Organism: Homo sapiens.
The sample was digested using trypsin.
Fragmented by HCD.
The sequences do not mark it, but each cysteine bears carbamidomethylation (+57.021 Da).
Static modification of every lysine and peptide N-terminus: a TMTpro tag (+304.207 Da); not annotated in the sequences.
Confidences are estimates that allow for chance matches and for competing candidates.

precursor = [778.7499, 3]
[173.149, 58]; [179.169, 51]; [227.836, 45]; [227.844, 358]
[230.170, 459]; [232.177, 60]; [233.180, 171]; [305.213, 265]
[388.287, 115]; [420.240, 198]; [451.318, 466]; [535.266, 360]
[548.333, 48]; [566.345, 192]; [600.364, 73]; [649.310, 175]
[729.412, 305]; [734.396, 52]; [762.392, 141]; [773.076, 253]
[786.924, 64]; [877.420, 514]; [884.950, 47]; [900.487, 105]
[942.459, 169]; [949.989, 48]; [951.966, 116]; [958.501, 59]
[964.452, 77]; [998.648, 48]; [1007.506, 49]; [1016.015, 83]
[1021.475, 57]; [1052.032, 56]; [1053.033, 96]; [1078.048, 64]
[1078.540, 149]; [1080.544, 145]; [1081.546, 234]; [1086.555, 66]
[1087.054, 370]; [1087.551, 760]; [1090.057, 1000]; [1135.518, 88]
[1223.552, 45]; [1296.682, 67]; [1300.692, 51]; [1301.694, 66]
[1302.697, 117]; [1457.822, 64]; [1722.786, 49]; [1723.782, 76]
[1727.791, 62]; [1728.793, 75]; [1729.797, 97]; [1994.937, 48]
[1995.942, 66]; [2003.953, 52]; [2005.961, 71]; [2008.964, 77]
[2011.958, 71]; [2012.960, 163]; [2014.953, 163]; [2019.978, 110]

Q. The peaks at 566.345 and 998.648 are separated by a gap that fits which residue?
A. The residue matching the gap of 432.303 is lysine (K) with a TMTpro tag, residue mass 432.302.

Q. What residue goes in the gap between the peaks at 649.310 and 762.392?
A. Delta = 113.082; match: leucine or isoleucine (L/I) (residue mass 113.084).

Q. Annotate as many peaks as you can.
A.
ion	m/z
y1 +K	451.32
y2 +D	566.35
y3 +K	998.65
y5(2+) +SN	600.36
y8 +SGN	1457.82
y8(2+)	729.41
y9(2+) +D	786.92
y11(2+) +NL	900.49
b1 +D	420.24
b2 +D	535.27
b3 +N	649.31
b4 +L	762.39
b5 +D	877.42
b6 +S	964.45
b7 +G	1021.48
b8 +N	1135.52
b11(2+) +SNK	884.95
b12(2+) +D	942.46
y2-H2O	548.33
a4	734.40
p-NH3(3+)	773.08
whole tag	305.21

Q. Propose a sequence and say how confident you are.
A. DDNLDSGNSNKDK
Est. probability: 0.99
Other candidates: none

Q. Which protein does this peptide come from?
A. Midasin (MDN1, Q9NU22), residues 4813 to 4825.